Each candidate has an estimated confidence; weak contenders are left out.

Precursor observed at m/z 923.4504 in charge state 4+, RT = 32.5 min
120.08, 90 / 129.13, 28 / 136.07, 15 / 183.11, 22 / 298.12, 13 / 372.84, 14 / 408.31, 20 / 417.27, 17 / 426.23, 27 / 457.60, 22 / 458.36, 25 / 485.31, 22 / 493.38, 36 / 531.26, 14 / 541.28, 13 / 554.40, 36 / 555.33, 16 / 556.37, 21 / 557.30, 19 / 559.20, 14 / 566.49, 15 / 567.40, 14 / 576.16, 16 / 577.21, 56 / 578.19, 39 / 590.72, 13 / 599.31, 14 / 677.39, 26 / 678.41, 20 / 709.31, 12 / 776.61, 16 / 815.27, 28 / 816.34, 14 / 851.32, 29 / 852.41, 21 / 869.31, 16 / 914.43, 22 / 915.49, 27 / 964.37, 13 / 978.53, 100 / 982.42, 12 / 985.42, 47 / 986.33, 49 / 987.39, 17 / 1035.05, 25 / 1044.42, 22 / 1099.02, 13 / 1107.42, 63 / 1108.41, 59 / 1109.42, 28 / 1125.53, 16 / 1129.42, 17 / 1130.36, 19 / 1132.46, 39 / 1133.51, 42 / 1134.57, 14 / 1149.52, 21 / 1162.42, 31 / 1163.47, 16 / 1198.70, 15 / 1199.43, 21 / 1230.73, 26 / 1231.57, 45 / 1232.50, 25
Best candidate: KIGYNPAAVAFVPISGWHGDNM[+15.9949]LEPSTNMPWFK (confidence 90%)
Mods: oxidation on M22
Molecular formula: C171H248N42O46S2
Error: -2.0 ppm
Bond coverage: 11 of 32
Organism: Drosophila melanogaster
Precursor neutral mass: 3689.772 Da
Ions assigned: F immonium 120.08, Y immonium 136.07, b7++ 372.84, b8++ 408.31, b9++ 457.60, b10++ 493.38, y9++ 554.40, b5-NH3 or y4-H2O 559.20, b5 576.16, y4 577.21, b8 815.27, b8 iso1 816.34, b9 914.43, b10 985.42, y9 1107.42, y19++ 1125.53, b11 1132.46, b31+++ 1133.51, b22-H2O++ 1162.42, y21++ 1230.73, b12 1231.57, b12 iso1 1232.50

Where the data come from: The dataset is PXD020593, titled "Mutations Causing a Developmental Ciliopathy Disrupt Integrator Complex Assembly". Species in the dataset: Drosophila melanogaster and Homo sapiens. Sample conditions: strain: S2. The peptides come from proteins digested with trypsin. MS instrument: Orbitrap Fusion. The fragment scans are low resolution (about ±0.5 m/z).